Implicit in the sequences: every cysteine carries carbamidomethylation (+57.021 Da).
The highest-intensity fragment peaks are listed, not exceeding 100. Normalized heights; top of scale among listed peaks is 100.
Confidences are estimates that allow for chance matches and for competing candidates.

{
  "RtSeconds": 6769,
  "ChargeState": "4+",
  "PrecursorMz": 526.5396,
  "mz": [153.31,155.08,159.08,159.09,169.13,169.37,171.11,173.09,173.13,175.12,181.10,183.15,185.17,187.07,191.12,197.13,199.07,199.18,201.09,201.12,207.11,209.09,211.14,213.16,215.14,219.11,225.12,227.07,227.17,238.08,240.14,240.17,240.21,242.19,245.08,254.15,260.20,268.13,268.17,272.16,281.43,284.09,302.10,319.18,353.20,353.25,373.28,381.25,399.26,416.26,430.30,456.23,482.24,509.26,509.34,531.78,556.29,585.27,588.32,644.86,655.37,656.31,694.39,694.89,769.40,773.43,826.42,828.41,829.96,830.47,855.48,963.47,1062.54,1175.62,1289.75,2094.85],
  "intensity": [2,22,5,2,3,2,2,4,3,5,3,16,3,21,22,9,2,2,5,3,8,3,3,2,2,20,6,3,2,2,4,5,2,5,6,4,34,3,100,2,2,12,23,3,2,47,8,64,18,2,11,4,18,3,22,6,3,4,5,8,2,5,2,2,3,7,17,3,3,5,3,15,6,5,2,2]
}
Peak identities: 175.12 is y1; 319.18 is y3; 456.23 is y4; 585.27 is y5; 656.31 is y6; 769.40 is y7; 826.42 is y8; 963.47 is y9; 482.24 is y9++; 1062.54 is y10; 531.78 is y10++; 1175.62 is y11; 588.32 is y11++; 644.86 is y12++; 694.39 is y13++; 773.43 is y15++; 829.96 is y16++; 219.11 is b2; 191.12 is a2; 268.17 is internal PLG; 694.89 is y13++ 13C; 830.47 is y16++ 13C
Ranked matches:
  FAEPLGTVLLVHGLAEHSGR | 99%
Modifications: none; Molecular formula: C95H151N27O27; Precursor mass error: +1.0 ppm; Matched intensity: 38%; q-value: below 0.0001; Protein: Lysophospholipase (pldB, Q1LHI2); Protein positions: 44-63; Protein's organism: Cupriavidus metallidurans

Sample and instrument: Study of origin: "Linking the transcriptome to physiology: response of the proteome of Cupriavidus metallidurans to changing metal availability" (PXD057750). Derived from Cupriavidus metallidurans CH34. Recorded for this sample: medium: Tris-buffered mineral salt medium with sodium gluconate. The digest was prepared with trypsin. How were the spectra acquired? On Orbitrap Exploris 480, using HCD.